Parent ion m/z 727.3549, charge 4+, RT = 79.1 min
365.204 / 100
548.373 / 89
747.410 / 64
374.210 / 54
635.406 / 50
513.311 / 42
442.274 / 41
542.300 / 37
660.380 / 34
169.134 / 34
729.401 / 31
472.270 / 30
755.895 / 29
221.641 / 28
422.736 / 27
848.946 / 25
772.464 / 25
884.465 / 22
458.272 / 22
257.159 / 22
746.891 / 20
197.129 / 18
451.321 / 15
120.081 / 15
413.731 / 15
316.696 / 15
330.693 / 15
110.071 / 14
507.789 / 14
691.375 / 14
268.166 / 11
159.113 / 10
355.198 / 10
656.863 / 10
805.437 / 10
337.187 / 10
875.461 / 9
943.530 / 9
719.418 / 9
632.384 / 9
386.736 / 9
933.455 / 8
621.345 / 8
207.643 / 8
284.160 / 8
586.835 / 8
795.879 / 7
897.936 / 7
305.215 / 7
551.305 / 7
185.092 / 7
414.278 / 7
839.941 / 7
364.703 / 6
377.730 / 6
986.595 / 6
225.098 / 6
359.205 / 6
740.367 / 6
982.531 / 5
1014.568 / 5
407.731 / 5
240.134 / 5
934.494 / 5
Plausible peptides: {"(tmtpro)-HAFSPVASVES(ph)AS(ph)GETLHSPK(tmtpro)": "65%", "(tmtpro)-HAFSPVAS(ph)VESAS(ph)GETLHSPK(tmtpro)": "30%"}
These differ only in where the modification sits.
Labelled peaks, taking the likeliest candidate: 451.321 y1, 548.373 y2, 635.406 y3, 772.464 y4, 386.736 y4++, 986.595 y6, 586.835 y8++, 442.274 b1, 221.641 b1++, 513.311 b2, 257.159 b2++, 660.380 b3, 330.693 b3++, 747.410 b4, 374.210 b4++, 422.736 b5++, 943.530 b6, 472.270 b6++, 1014.568 b7, 507.789 b7++, 551.305 b8++, 377.730 y4-H2O++, 621.345 y9-H3PO4++, 656.863 y10-H3PO4++, 740.367 y11-H3PO4++, 897.936 y14-H3PO4++, 933.455 y15-H3PO4++, 729.401 b4-H2O, 365.204 b4-H2O++, 413.731 b5-H2O++, 542.300 b8-H2O++, 414.278 a1, 632.384 a3, 719.418 a4, 169.134 int PV-CO, 185.092 int SP, 197.129 int PV, 225.098 int HS, 268.166 int PVA, 284.160 int SPV, 355.198 int SPVA, 110.071 imm. H, 120.081 imm. F, 305.215 intact tag

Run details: Derived from Mus musculus. The study characterises knock-in mice carrying a human autism-linked Dyrk1a frameshift mutation (I48K) and tests whether early chronic lithium treatment rescues their phenotypes. Whole-brain phospho-proteomes were compared between wild-type and mutant mice, vehicle- or lithium-treated, at postnatal day 21. Only two fraction runs are deposited, so each run likely holds several conditions. Experimental condition: material: whole brain; time: postnatal day 21; extract: phosphopeptide immunoaffinity enrichment. The digestion used trypsin. The instrument was Orbitrap Fusion, and the fragmentation method was HCD.